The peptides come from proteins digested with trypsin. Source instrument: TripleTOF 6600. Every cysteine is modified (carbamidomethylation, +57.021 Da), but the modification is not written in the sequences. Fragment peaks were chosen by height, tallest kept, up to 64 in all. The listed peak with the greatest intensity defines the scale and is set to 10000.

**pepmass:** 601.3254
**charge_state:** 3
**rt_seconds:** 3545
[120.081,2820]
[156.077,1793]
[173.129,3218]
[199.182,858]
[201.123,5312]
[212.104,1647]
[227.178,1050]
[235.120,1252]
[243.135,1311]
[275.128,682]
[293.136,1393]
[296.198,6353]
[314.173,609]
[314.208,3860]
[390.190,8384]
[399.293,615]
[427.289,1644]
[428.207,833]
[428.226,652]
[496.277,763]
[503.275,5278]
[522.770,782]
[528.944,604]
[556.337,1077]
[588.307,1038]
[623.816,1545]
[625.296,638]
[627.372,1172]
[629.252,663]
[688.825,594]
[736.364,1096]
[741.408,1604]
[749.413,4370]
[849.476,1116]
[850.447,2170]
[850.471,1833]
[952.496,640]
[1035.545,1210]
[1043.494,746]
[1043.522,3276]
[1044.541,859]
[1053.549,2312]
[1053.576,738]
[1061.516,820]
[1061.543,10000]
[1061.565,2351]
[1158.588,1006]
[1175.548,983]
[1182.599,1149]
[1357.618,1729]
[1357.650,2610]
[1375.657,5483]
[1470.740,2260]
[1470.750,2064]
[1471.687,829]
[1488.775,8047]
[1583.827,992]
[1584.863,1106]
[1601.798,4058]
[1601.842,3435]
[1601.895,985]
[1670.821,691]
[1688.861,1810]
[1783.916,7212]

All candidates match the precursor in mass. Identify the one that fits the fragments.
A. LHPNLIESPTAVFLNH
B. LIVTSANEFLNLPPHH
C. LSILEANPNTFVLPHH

LSILEANPNTFVLPHH, option C. In terms of matched b and y ions, the counts are 2 for A, 7 for B and 21 for C.

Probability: 0.99
Fragment assignments: y1 at 156.077; y2 at 293.136; y3 at 390.190; y4 at 503.275; y6 at 749.413; y7 at 850.447; y9 at 1061.543; y10^2 at 588.307; y11^2 at 623.816; y12 at 1375.657; y13 at 1488.775; y14 at 1601.842; y15 at 1688.861; b2 at 201.123; b3 at 314.208; b4 at 427.289; b5 at 556.337; b6 at 627.372; b7 at 741.408; b9 at 952.496; b10 at 1053.549; y9-H2O at 1043.522; y9-NH3 at 1044.541; y9-NH3^2 at 522.770; y10-NH3 at 1158.588; y12-H2O at 1357.650; y13-H2O at 1470.750; y13-NH3^2 at 736.364; y14-H2O at 1583.827; b3-H2O at 296.198; b10-H2O at 1035.545; b11-H2O at 1182.599; a2 at 173.129; a4 at 399.293; internal NP at 212.104; internal PH at 235.120; internal LE at 243.135; internal LEA at 314.173; imm. F at 120.081